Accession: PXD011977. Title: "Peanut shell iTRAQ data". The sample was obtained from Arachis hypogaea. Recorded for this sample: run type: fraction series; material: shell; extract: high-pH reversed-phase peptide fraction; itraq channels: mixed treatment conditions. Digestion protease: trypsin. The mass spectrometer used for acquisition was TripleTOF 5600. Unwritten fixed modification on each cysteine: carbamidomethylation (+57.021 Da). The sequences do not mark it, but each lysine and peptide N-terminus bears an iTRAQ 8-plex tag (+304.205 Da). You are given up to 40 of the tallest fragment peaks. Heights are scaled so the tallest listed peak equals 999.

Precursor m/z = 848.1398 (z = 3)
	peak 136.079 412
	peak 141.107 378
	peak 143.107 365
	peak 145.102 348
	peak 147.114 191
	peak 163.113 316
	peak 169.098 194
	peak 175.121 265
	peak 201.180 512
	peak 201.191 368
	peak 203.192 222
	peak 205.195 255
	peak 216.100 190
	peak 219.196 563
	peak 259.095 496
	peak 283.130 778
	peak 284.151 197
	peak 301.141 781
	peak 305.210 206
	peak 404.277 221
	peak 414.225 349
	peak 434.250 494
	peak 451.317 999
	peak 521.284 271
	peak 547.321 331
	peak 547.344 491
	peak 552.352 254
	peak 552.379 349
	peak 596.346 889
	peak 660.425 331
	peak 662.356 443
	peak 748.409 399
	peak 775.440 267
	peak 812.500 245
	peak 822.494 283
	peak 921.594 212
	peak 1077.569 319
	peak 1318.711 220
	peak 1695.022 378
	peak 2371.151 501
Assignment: EIILGSSSLDDPAQFITK
Estimated confidence: possible, 60%
Could also be: EIFPLEKQSSTPTTLSR - unlikely, 20%
Another sequence also explains some of the peaks.
Fragment matches for the leading candidate: 451.317 y1, 434.250 b1, 547.344 b2, 660.425 b3